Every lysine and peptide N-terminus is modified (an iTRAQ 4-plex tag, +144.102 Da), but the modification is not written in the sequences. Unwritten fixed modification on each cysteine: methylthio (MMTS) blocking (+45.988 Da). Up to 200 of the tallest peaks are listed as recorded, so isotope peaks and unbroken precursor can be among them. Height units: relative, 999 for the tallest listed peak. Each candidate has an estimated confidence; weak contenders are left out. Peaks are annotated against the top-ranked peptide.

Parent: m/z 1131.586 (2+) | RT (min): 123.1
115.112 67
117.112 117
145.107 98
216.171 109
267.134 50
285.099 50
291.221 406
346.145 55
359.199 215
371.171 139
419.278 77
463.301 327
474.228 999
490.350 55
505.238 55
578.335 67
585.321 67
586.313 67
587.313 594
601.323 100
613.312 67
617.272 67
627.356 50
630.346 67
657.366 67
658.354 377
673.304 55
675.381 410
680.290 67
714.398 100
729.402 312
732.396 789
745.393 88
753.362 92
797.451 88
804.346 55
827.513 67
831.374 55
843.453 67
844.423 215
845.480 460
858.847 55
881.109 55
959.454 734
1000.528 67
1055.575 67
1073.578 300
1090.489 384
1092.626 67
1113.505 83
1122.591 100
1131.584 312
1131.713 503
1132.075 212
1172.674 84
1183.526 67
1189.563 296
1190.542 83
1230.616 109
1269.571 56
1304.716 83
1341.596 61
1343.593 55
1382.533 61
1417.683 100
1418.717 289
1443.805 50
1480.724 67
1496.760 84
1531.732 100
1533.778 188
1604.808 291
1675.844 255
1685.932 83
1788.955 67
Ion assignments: 291.22 = y1; 463.30 = y3; 578.34 = y4; 675.38 = y5; 732.40 = y6; 845.48 = y7; 1073.58 = y9; 1172.67 = y10; 1418.72 = y12; 1533.78 = y13; 1604.81 = y14; 1675.84 = y15; 1788.96 = y16; 359.20 = b2; 474.23 = b3; 587.31 = b4; 658.35 = b5; 729.40 = b6; 844.42 = b7; 959.45 = b8; 1090.49 = b9; 1189.56 = b10; 1417.68 = b12; 657.37 = y5-H2O; 714.40 = y6-H2O; 1055.58 = y9-H2O; 1122.59 = precursor-H2O 2+; 1131.58 = precursor 2+; 346.15 = internal DMV; 115.11 = tag reporter; 117.11 = tag reporter
Matches:
1) VDDIAADDMVLDIGPDTAK, probability 0.99
Elemental formula: C91[13C]6H160N22[15N]2O35S | Theoretical neutral mass: 2261.1341 Da | Cleavages seen: 15 of 18 | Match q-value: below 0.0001 | Source protein: Phosphoglycerate kinase (pgk, B5ERJ0) | Residues: 285-303 | Species: Acidithiobacillus ferrooxidans | Precursor neutral mass: 2261.157 Da | Order taken from the database: V1-D2, L11-D12, T17-A18

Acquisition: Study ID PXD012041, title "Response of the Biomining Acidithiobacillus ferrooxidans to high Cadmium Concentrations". The sample was obtained from Acidithiobacillus ferrooxidans ATCC 53993. Sample conditions: strain: ATCC 53993; material: cells; itraq mix: control (114), adapted to 100 mM CdSO4 (115), 60 min shock in 75 mM CdSO4 (116). The digest was prepared with trypsin. MS used: TripleTOF 5600.